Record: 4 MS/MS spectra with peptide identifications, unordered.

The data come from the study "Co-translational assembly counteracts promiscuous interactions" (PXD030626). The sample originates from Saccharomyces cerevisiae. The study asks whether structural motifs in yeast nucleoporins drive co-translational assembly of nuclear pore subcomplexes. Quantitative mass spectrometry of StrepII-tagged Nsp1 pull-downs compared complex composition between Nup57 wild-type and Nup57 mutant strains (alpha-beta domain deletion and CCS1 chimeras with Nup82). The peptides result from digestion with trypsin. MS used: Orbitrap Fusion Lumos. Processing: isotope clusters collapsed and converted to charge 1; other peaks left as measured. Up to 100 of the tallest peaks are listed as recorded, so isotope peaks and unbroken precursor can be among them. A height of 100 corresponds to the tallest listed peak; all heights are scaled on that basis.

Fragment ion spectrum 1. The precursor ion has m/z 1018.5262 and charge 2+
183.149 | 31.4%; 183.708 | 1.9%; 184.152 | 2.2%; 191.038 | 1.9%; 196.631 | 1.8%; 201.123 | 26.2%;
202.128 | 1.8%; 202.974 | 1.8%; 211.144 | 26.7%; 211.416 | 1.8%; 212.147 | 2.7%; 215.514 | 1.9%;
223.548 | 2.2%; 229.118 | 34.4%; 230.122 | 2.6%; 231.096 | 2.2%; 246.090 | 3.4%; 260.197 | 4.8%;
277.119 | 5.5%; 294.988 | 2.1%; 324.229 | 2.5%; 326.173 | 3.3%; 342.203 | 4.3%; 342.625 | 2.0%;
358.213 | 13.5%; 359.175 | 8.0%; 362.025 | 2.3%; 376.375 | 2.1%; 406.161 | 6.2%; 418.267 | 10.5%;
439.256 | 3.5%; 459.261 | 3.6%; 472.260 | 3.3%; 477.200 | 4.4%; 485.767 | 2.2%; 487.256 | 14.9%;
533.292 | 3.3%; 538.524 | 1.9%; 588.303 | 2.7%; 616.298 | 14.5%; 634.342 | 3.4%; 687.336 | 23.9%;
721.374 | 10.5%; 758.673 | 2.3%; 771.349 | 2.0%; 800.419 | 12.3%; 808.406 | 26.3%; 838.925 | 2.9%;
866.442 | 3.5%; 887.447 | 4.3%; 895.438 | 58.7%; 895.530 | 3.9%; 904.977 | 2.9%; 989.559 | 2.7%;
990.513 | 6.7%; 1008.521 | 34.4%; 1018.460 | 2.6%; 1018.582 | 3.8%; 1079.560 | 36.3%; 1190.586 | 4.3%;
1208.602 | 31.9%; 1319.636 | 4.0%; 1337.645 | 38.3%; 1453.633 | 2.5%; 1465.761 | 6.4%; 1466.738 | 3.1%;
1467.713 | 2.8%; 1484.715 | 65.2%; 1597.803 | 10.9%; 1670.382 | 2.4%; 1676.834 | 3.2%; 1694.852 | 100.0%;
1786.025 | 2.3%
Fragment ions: 260.20 is y2, 418.27 is y4, 533.29 is y5, 634.34 is y6, 721.37 is y7, 808.41 is y8, 895.44 is y9, 1008.52 is y10, 1079.56 is y11, 1208.60 is y12, 1337.65 is y13, 1484.72 is y14, 1597.80 is y15, 1694.85 is y16, 229.12 is b2, 342.20 is b3, 439.26 is b4, 990.51 is y10-H2O, 1190.59 is y12-H2O, 1319.64 is y13-H2O, 1676.83 is y16-H2O, 838.93 is y16-H2O 2+, 201.12 is a2, 183.15 is int. IP-CO, 211.14 is int. IP, 277.12 is int. FE, 324.23 is int. LIP, 358.21 is int. PIF, 406.16 is int. FEE, 477.20 is int. FEEA, 487.26 is int. PIFE, 616.30 is int. PIFEE, 687.34 is int. PIFEEA, 184.15 is int. IP-CO iso1, 202.13 is a2 iso1, 212.15 is int. IP iso1, 230.12 is b2 iso1
Leading candidate: DLIPIFEEALSSSTDSALK, high
Neutral mass: 2035.038 Da | Residues the ladder does not order: D1-L2, S16-A17, L18-K19

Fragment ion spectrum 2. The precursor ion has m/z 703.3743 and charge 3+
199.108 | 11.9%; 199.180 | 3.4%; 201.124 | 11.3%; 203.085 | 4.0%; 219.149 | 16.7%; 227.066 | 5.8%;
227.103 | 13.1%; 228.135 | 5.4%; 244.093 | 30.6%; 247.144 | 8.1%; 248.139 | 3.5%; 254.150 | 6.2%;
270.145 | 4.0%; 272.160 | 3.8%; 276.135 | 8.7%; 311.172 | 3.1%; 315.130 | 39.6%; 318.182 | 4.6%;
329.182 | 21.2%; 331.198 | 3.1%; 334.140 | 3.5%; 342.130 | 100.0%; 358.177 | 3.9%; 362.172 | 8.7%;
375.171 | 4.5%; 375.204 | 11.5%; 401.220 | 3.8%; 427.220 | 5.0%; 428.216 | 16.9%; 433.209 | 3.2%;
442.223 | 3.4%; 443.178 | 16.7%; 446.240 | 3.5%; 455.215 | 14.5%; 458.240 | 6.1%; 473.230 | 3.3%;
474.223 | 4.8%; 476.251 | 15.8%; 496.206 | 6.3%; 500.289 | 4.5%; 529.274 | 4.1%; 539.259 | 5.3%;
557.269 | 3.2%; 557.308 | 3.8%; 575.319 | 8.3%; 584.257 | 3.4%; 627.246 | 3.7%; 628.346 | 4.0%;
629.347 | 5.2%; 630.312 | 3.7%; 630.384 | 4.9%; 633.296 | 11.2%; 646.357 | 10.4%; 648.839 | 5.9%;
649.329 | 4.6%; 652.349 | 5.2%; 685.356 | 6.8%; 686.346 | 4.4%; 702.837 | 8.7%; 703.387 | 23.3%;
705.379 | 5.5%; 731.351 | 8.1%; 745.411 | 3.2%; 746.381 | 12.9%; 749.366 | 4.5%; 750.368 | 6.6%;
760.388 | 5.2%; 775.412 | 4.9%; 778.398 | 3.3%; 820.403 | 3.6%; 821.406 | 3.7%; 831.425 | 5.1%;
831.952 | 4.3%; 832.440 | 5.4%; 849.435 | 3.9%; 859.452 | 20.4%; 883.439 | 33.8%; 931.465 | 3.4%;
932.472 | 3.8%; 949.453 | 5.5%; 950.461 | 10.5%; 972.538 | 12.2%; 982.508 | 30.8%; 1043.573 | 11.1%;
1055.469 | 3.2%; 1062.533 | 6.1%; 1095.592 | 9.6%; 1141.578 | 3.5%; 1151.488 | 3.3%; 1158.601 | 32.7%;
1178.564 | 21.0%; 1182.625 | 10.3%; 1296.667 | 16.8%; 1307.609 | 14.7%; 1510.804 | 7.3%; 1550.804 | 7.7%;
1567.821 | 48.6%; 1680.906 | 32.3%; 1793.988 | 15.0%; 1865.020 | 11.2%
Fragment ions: 633.30 is y5, 746.38 is y6, 883.44 is y7, 442.22 is y7 2+, 982.51 is y8, 1095.59 is y9, 1182.63 is y10, 1296.67 is y11, 648.84 is y11 2+, 705.38 is y12 2+, 1510.80 is y13, 1567.82 is y14, 1680.91 is y15, 1793.99 is y16, 1865.02 is y17, 244.09 is b2, 315.13 is b3, 428.22 is b4, 1550.80 is y14-NH3, 775.41 is y14-H2O 2+, 831.95 is y15-H2O 2+, 832.44 is y15-NH3 2+, 227.07 is b2-NH3, 254.15 is int. IGT-H2O, 272.16 is int. IGT, 311.17 is int. TIN-H2O, 329.18 is int. TIN
Leading candidate: DQALIGTINSIVHINSQER, high
Neutral mass: 2107.101 Da | Residues the ladder does not order: D1-Q2, N15-R19

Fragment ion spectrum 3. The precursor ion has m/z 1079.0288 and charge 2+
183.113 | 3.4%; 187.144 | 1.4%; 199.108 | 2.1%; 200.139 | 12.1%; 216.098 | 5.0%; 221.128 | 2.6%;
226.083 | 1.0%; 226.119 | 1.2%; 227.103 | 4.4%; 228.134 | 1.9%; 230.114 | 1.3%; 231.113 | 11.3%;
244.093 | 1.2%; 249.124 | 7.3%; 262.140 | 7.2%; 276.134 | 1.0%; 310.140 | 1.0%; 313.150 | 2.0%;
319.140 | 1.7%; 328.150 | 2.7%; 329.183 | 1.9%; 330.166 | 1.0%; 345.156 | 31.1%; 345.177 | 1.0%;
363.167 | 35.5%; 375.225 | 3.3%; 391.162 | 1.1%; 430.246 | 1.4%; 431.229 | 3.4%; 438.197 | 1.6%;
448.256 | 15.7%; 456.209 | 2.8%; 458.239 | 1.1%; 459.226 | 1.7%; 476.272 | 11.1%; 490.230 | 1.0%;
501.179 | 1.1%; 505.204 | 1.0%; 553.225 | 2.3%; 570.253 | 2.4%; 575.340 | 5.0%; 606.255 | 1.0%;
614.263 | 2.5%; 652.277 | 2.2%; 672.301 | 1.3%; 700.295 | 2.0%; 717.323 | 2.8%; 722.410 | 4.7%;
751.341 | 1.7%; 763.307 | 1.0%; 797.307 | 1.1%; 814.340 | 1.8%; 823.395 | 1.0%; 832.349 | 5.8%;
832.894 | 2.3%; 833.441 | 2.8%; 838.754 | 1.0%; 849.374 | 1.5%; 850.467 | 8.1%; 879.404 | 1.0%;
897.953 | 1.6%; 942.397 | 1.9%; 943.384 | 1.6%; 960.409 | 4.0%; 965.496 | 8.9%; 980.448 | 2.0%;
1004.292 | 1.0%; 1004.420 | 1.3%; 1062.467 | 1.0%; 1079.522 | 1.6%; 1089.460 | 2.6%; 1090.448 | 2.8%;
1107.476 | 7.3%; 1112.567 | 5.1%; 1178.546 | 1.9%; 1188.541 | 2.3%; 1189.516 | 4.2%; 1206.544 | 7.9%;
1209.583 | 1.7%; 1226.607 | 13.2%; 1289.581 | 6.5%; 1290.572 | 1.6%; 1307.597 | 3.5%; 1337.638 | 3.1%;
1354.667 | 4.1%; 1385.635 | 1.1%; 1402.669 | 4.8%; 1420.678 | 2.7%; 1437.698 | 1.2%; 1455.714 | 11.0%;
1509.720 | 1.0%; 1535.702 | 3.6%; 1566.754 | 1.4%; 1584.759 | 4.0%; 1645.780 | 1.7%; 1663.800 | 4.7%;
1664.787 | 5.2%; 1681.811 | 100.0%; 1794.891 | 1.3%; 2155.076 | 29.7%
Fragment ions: 262.14 is y2, 375.23 is y3, 476.27 is y4, 575.34 is y5, 722.41 is y6, 850.47 is y7, 965.50 is y8, 1112.57 is y9, 1226.61 is y10, 1354.67 is y11, 1455.71 is y12, 1584.76 is y13, 1794.89 is y15, 897.95 is y15 2+, 249.12 is b2, 363.17 is b3, 1307.60 is b11, 833.44 is y7-NH3, 1209.58 is y10-NH3, 1337.64 is y11-NH3, 1437.70 is y12-H2O, 1566.75 is y13-H2O, 832.89 is y14-NH3 2+, 231.11 is b2-H2O, 345.16 is b3-H2O, 458.24 is b4-H2O, 459.23 is b4-NH3, 1289.58 is b11-H2O, 221.13 is a2, 199.11 is int. PE-CO, 200.14 is int. NI-CO, 216.10 is int. TN, 227.10 is int. PE, 228.13 is int. NI, 230.11 is int. TQ, 244.09 is int. DQ, 276.13 is int. QF, 310.14 is int. PET-H2O, 328.15 is int. PET, 329.18 is int. TNI, 330.17 is int. TID, 391.16 is int. FDQ, 456.21 is int. PETQ, 490.23 is int. DQFV, 505.20 is int. QNFD, 570.25 is int. PETQN, 717.32 is int. PETQNF
Leading candidate: FTNIPETQNFDQFVTIDK, high
Neutral mass: 2156.043 Da | Residues the ladder does not order: F1-T2, I4-P5, D17-K18

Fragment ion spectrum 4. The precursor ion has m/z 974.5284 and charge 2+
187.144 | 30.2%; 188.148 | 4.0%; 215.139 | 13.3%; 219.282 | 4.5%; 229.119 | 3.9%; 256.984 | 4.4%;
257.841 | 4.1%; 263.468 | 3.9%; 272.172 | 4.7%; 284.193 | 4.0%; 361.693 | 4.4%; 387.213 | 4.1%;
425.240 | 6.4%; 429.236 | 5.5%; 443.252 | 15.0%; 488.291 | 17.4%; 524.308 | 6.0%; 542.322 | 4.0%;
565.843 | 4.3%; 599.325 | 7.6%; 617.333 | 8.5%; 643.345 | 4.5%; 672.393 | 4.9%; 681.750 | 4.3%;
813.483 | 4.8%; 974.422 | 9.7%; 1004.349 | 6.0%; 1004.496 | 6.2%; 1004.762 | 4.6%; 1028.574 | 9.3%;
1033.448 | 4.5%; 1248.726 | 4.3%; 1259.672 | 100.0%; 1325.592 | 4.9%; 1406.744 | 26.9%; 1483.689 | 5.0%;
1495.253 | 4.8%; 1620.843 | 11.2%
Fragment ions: 488.29 is y4, 617.33 is y5, 1259.67 is y11, 1406.74 is y12, 1620.84 is y14, 215.14 is b2, 443.25 is b4, 542.32 is b5, 599.33 is y5-H2O, 425.24 is b4-H2O, 524.31 is b5-H2O, 187.14 is a2, 229.12 is int. LD, 643.35 is int. PGFLLD, 188.15 is a2 iso1
Leading candidate: TILDVFPGFLLDEPMLK, fairly high
Neutral mass: 1947.042 Da | Residues the ladder does not order: T1-I2, P7-D12, P14-K17